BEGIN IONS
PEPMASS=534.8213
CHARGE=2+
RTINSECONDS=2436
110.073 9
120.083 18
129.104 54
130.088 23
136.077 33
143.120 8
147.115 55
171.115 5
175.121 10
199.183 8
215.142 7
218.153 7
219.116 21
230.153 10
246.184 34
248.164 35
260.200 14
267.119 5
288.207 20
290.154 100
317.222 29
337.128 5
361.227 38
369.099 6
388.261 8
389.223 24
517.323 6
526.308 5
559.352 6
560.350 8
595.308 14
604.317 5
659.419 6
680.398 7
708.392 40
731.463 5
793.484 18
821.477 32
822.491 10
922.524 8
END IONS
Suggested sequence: RQYFLITK - almost certain
Formula: C51H81N13O12
Precursor error: +14.3 ppm
Matched intensity: 47%
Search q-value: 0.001
Neutral mass: 1067.628 Da
Fragment assignments:
m/z 147.115: y1
m/z 248.164: y2
m/z 595.308: b4
m/z 708.392: b5
m/z 821.477: b6
m/z 922.524: b7
m/z 129.104: y1-H2O
m/z 130.088: y1-NH3
m/z 230.153: y2-H2O
m/z 680.398: a5
m/z 793.484: a6
m/z 526.308: precursor-NH3 2+
m/z 120.083: Imm-F
m/z 136.077: Imm-Y

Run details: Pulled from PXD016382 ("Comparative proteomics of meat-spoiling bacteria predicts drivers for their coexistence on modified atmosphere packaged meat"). Experimental condition: material: bacterial cells; medium: meat simulation medium; time: exponential growth phase. Proteolysis: trypsin. The measurements used Q Exactive HF-X as the mass spectrometer and HCD for fragmentation.